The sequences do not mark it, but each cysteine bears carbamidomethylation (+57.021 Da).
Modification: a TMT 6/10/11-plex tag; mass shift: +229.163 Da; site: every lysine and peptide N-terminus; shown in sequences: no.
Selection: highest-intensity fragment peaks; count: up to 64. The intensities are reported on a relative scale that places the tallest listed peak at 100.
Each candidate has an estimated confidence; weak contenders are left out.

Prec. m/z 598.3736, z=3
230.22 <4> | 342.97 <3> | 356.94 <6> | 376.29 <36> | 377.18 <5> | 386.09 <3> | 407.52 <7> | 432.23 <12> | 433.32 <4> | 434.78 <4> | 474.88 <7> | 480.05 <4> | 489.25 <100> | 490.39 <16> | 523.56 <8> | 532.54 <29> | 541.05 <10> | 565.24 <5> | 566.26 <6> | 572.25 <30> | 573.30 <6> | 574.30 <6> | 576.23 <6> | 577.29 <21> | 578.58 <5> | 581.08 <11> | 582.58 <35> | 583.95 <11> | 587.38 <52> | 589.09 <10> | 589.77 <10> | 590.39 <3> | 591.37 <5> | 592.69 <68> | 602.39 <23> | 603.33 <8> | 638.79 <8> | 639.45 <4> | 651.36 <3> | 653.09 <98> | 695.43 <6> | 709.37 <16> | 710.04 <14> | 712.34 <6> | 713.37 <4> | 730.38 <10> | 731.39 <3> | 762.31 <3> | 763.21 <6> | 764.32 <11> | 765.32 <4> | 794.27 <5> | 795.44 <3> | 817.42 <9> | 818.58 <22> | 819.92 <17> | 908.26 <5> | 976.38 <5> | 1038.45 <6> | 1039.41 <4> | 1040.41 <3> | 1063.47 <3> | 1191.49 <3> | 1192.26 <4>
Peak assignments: {"y(1) +K": 376.29, "y(2) +I": 489.25, "y(3) +I": 602.39, "y(4) +Q": 730.38, "y(5) +S": 817.42, "y(7)^2+ +TY": 541.05, "b(1) +R": 386.09, "b(4) +NVI": 712.34, "b(6) +TY": 976.38, "b(7) +S": 1063.47, "b(8) +Q": 1191.49, "b(9)^2+ +I": 653.09, "b(10)^2+ +I": 709.37, "b(8)-H2O^2+": 587.38, "b(7)-H2O^2+ or b(7)-NH3^2+": 523.56, "b(7)^2+ or y(7)-H2O^2+": 532.54, "y(1) isotope": 377.18, "y(2) isotope": 490.39, "y(3) isotope": 603.33, "y(4) isotope": 731.39}
Top candidate: RNVITYSQIIK - confident
Mods: only the fixed ones | Formula: C76[13C]8H143N19[15N]2O21 | Calculated monoisotopic mass: 1792.0976 Da | Mass error: +0.7 ppm | Bonds covered: 7 of 10 | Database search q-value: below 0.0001 | From protein: Rab proteins geranylgeranyltransferase component A 1 (Chm, Q9QXG2) | Position in protein: 224-234 | Order taken from the database: N2-I4, T5-Y6

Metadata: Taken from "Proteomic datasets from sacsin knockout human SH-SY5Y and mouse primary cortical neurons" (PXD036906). Origin (species): Mus musculus. Proteins were subjected to digestion with trypsin. Fragmentation = CID. The fragment scans are low resolution (about ±0.5 m/z).